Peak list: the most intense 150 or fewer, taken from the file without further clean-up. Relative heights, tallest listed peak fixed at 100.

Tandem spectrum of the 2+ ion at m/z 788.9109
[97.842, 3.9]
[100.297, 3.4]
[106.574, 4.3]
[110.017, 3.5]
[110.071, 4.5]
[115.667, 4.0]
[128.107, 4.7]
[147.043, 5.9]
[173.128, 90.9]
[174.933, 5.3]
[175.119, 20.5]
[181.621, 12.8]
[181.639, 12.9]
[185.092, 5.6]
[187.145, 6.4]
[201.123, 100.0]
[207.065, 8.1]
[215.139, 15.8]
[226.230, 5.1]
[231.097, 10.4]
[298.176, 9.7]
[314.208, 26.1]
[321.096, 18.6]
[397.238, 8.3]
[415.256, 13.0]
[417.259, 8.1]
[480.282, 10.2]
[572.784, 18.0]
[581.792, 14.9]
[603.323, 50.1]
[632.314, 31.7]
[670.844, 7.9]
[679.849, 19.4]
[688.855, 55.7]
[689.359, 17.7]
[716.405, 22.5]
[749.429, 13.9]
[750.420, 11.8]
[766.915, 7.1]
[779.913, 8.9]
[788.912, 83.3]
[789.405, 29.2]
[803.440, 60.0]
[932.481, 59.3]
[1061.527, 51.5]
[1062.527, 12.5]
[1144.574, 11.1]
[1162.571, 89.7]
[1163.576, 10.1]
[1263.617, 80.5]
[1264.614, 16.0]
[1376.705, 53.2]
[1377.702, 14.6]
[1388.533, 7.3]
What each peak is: 201.12: b2 | 173.13: a2 | 1162.57: y10 | 788.91: p^2 | 1263.62: y11 | 803.44: y7 | 932.48: y8 | 688.86: y12^2 | 1376.71: y12 | 1061.53: y9 | 603.32: y5 | 632.31: y11^2 | 314.21: b3 | 716.41: y6 | 175.12: y1 | 679.85: y12-H2O^2 | 572.78: y10-H2O^2 | 689.36: y12^2 isotope | 1264.61: y11 isotope | 215.14: int LT | 581.79: y10^2 | 1377.70: y12 isotope | 415.26: b4 | 1062.53: y9 isotope | 231.10: int TE | 1163.58: y10 isotope | 779.91: p-H2O^2 | 417.26: y3 | 187.15: int LT-CO
Peptide call: TVLTTEESIGENKR 0.99
Calculated mass: 1575.8104 Da
Backbone bonds with an ion: 10 of 13
Precursor neutral mass: 1575.807 Da

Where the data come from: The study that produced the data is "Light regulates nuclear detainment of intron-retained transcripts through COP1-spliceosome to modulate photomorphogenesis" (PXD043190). The origin of the sample is Arabidopsis thaliana. Conditions of this sample: genotype: DCS3 overexpression (HA tag); treatment: immunoprecipitation bait DCS3 (HA tag). Protease for the digest: trypsin. Spectra were acquired by HCD fragmentation; the instrument was Orbitrap Fusion.